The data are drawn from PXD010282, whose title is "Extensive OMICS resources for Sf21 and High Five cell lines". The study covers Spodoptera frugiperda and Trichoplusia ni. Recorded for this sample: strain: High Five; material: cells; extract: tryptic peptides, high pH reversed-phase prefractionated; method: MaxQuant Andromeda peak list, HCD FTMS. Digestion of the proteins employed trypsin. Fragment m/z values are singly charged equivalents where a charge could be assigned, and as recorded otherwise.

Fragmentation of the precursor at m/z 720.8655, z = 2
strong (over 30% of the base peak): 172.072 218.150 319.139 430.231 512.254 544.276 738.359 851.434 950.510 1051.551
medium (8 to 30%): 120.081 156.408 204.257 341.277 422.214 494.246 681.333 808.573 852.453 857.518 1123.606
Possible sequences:
1) GNFATVIGHNPDAK (secure, 99%)
Modifications: none; Chemical formula: C63H97N19O20; Monoisotopic mass: 1439.7157 Da; Precursor mass error: +0.5 ppm; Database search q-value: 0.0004; Source protein: Large ribosomal subunit protein uL2 (RpL8, Q95V39); Protein's organism: Spodoptera frugiperda; Order not shown by the fragments: G1-N2, P11-D12, A13-K14
Fragment matches: 218.150 -> y2, 430.231 -> y4, 544.276 -> y5, 681.333 -> y6, 738.359 -> y7, 851.434 -> y8, 950.510 -> y9, 1051.551 -> y10, 172.072 -> b2, 319.139 -> b3, 422.214 -> internal-IGHN, 120.081 -> imm(F)